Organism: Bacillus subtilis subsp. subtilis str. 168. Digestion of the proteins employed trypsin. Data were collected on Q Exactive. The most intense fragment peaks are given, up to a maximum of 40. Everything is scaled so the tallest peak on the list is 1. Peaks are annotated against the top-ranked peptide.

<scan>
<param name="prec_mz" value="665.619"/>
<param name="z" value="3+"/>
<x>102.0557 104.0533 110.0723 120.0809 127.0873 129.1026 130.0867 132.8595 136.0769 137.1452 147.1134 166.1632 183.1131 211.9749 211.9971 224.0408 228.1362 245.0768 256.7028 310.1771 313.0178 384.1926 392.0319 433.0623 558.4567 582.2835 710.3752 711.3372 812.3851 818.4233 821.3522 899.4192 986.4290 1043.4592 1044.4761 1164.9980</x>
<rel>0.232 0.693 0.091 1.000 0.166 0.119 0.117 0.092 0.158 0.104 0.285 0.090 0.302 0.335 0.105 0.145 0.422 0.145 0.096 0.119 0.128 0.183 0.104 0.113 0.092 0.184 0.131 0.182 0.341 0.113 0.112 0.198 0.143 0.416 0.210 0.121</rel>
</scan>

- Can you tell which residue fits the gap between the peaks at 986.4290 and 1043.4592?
  The residue mass of glycine (G) is 57.0215, which matches the gap of 57.0302.

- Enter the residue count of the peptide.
  18 residues.

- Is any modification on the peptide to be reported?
  No, none.

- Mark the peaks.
  y1 147.1134; y2 310.1771; y5 582.2835; y6 711.3372; y7 812.3851; y8 899.4192; y9 986.4290; y10 1043.4592; b2 228.1362; b7 821.3522; y1-H2O 129.1026; y1-NH3 130.0867; DE internal 245.0768; E immonium 102.0557; M immonium 104.0533; F immonium 120.0809; Y immonium 136.0769

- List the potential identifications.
  LNMDEFAMGSSTENSAYK (almost certain, 99%)

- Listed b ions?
  b2 and b7.